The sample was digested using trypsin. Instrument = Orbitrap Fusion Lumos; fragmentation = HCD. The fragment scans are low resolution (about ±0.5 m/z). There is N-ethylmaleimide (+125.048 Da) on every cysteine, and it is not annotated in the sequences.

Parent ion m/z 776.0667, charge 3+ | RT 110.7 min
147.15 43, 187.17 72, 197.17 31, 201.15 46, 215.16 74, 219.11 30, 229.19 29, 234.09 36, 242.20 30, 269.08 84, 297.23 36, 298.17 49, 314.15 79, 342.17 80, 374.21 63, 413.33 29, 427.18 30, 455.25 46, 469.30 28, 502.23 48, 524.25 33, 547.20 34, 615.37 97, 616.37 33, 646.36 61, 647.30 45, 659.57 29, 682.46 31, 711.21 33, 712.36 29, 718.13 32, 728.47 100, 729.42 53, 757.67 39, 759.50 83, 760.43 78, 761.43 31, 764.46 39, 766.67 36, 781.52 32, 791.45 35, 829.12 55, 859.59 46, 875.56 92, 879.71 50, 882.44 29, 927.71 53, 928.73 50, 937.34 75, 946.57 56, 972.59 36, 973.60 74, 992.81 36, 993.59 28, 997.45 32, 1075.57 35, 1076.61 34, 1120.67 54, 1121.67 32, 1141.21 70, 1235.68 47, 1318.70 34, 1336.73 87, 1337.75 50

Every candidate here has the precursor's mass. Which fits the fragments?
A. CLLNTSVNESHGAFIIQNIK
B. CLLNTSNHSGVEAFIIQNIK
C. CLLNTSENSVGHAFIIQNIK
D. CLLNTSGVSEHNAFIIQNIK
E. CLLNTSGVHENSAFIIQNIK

Answer B: CLLNTSNHSGVEAFIIQNIK. Number of matched b and y ions: 14 for A, 17 for B, 14 for C, 14 for D and 15 for E.

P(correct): 99%
Ion assignments: {"y1": 147.15, "a1": 201.15, "y2-H2O": 242.20, "a2": 314.15, "b2": 342.17, "y3": 374.21, "a3": 427.18, "b3": 455.25, "y4": 502.23, "y14+++": 524.25, "y5": 615.37, "y12++": 659.57, "y6": 728.47, "y6 isotope": 729.42, "y15++": 829.12, "y7": 875.56, "y16++": 879.71, "y8": 946.57, "y9": 1075.57, "y12": 1318.70}